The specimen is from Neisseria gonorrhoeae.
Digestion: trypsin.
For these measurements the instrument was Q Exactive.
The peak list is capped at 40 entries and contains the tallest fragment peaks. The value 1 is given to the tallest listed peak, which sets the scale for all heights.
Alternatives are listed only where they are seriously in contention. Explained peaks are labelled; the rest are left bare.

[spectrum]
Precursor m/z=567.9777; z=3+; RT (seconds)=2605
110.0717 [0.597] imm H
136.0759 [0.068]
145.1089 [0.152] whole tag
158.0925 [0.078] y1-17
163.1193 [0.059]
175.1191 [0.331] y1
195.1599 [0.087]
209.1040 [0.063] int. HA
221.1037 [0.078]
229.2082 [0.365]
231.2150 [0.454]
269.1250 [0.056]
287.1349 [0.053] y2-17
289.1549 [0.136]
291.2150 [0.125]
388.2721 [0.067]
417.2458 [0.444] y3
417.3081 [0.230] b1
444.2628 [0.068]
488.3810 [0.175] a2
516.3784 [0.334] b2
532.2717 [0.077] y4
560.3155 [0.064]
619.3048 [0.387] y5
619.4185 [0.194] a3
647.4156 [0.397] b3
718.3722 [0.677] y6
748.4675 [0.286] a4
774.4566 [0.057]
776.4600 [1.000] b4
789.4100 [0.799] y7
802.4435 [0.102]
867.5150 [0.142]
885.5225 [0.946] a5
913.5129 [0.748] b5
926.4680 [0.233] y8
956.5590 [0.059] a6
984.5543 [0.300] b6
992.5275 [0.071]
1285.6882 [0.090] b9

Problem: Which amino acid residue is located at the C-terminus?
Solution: Arginine [R].

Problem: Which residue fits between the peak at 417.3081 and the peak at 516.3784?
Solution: The residue mass of valine (V) is 99.0684, which matches the gap of 99.0703.

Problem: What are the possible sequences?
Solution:
1) (itraq4)-K(itraq4)VMEHAVSDLER | very strong, 99%

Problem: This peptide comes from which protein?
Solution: Large ribosomal subunit protein uL5 (rplE, Q5F5T9), residues 48 to 59.

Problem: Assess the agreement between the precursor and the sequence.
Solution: Calculation gives m/z 567.9781, hence an error of -0.6 ppm.

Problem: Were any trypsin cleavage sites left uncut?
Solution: 1, after K1.